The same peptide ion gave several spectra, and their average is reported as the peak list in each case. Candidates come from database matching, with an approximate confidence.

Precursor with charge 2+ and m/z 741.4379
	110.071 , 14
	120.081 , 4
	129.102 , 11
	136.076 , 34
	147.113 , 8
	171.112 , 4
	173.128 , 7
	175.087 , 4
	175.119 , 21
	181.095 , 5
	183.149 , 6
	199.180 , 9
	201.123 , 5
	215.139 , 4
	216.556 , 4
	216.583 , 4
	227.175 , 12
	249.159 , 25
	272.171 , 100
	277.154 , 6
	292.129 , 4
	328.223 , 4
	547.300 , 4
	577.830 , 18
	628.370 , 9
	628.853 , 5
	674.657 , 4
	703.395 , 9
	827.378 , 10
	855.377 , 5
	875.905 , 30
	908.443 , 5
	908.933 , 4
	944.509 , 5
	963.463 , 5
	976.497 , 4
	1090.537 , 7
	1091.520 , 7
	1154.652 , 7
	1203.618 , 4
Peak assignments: y1 +K (147.113), y8 (944.509), y10 +PI (1154.652), y10(2+) (577.830), b2 +LL (227.175), b3 +T (328.223), y1-H2O (129.102), a2 (199.180)
Potential peptides:
  LLTPIDVNKNNIK - probable
Mods: none; Molecular formula: C66H116N18O20; Calculated monoisotopic mass: 1480.8613 Da; Matched intensity: 17%; Bonds covered: 4 of 12; Protein's organism: Escherichia coli; Residues the ladder does not order: P4-I5, D6-I12

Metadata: organism=Escherichia coli. The fragmentation method was HCD.